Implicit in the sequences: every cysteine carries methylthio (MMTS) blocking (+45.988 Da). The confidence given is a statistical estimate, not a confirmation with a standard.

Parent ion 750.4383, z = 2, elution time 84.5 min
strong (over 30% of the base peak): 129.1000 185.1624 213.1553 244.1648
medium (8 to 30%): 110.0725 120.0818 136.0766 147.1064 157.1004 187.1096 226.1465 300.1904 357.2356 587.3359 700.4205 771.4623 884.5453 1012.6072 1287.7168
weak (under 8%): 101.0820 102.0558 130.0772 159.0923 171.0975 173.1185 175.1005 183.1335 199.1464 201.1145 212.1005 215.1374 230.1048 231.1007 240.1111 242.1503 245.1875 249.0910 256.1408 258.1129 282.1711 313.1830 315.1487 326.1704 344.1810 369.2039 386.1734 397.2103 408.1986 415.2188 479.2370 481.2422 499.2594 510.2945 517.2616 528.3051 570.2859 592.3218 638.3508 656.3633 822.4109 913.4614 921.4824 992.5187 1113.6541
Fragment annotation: 102.0558: immonium E; 185.1624: a2+; 242.1503: int GAL; 244.1648: y2+; 300.1904: b3+; 326.1704: int LTE-H2O; 344.1810: int LTE; 415.2188: int ALTE; 587.3359: y5+; 592.3218: y12-NH3++; 700.4205: y6+; 771.4623: y7+; 884.5453: y8+; 1012.6072: y10+; 1113.6541: y11+; 1287.7168: y13+
Rank 1: IVSSTGALALTEIPK
ID confidence: 99%
PTMs: none
Mass error: +0.9 ppm
Share of listed intensity explained: 42%
Backbone bonds with an ion: 9 of 14
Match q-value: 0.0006

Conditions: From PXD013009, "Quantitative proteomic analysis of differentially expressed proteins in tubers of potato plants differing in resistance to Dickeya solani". Sampled organism(s): Solanum tuberosum. Recorded for this sample: material: tuber tissue. The enzyme used for digestion was trypsin. Instrument of acquisition: Q Exactive.